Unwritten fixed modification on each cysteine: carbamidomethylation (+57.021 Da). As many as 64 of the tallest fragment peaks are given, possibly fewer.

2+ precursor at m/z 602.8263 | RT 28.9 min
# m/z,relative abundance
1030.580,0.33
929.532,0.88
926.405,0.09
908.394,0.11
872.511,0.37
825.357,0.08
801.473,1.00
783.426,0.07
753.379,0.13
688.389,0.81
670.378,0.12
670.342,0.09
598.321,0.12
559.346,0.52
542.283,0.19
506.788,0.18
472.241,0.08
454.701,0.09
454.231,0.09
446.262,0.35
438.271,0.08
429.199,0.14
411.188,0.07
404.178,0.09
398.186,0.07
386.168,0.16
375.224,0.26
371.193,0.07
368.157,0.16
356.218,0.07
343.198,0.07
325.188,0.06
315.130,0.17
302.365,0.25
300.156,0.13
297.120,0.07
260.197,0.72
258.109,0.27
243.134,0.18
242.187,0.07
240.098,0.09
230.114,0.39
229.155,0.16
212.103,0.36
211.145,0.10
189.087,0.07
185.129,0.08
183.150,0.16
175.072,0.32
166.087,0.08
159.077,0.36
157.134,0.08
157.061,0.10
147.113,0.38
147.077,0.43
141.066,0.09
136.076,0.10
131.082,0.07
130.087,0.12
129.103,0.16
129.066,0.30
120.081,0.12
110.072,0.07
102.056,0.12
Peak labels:
m/z 801.473: y7
m/z 929.532: y9
m/z 688.389: y6
m/z 260.197: y2
m/z 559.346: y5
m/z 147.077: a2
m/z 230.114: int. TGA
m/z 147.113: y1
m/z 872.511: y8
m/z 212.103: int. TGA-H2O
m/z 159.077: int. TG
m/z 446.262: y4
m/z 1030.580: y10
m/z 175.072: b2
m/z 129.066: int. GA
m/z 258.109: b3-H2O
m/z 375.224: y3
m/z 243.134: int. LE
m/z 506.788: y10-H2O(2+)
m/z 315.130: b4-H2O
m/z 129.103: y1-H2O
m/z 386.168: b5-H2O
m/z 429.199: int. ELAD
m/z 300.156: int. LAD
m/z 670.378: y6-H2O
m/z 102.056: E immonium
m/z 130.087: y1-NH3
m/z 157.061: b2-H2O
m/z 141.066: int. TG-H2O
m/z 404.178: b5
m/z 185.129: int. AL
m/z 157.134: int. AL-CO
m/z 189.087: int. ST
m/z 242.187: y2-H2O
m/z 356.218: int. LEL
m/z 343.198: int. TGAL
m/z 131.082: int. TG-CO
m/z 371.193: int. GALE
What it could be:
#1 SSTGALELADIK, secure
Formula: C51H89N13O20
Calculated monoisotopic mass: 1203.6347 Da
Error: +2.8 ppm
Explained intensity: 79%
Bonds covered: 10 of 11
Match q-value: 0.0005
Protein match: Dihydrolipoyl dehydrogenase (lpdA, A0AAN5R582)
Protein positions: 163-174
Organism: Legionella pneumophila

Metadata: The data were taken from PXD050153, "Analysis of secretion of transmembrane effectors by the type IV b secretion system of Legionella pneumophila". The sample was obtained from Legionella pneumophila. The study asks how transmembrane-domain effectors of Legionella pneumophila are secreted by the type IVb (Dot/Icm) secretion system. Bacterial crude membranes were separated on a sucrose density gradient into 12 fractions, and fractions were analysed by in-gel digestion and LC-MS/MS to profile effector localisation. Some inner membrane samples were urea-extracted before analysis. Cleavage enzyme: trypsin. Acquired on Q Exactive with HCD.